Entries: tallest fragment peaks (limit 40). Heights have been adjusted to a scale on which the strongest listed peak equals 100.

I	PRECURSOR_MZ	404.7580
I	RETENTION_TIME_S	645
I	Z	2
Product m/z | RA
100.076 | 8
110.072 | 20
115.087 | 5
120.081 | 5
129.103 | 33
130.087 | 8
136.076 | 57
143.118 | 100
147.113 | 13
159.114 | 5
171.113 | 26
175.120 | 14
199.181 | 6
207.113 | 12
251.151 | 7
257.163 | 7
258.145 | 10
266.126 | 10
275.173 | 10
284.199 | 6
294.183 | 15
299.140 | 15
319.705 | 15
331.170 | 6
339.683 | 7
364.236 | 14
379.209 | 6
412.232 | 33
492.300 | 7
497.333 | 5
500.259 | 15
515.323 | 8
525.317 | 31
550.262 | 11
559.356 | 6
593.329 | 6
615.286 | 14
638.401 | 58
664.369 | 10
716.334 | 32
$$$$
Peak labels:
* 147.113 = y1
* 275.173 = y2
* 412.232 = y3
* 525.317 = y4
* 638.401 = y5
* 319.705 = y5^2
* 171.113 = b2
* 284.199 = b3
* 129.103 = y1-H2O
* 130.087 = y1-NH3
* 257.163 = y2-H2O
* 258.145 = y2-NH3
* 143.118 = a2
* 251.151 = internal LH
* 266.126 = internal HQ
* 364.236 = internal LLH
* 379.209 = internal LHQ
* 110.072 = immonium H
Peptide: GILLHQK, near certain, 99%
Modified residues: none
Calculated monoisotopic mass: 807.4967 Da
Mass error: +5.9 ppm
Protein: Methyltransferase domain-containing protein (MMP1085, Q6LYA6)
Species: Methanococcus maripaludis
Neutral mass: 807.501 Da
Stretches of unproven order: G1-I2

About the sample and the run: Organisms in this study: Nitratidesulfovibrio vulgaris str. Hildenborough and Methanococcus maripaludis S2. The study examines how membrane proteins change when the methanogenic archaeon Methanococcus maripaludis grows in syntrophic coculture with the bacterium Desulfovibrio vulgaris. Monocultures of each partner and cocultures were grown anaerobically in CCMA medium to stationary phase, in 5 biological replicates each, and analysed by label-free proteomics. The protease used was trypsin. Instrument = Orbitrap Exploris 480; fragmentation = HCD.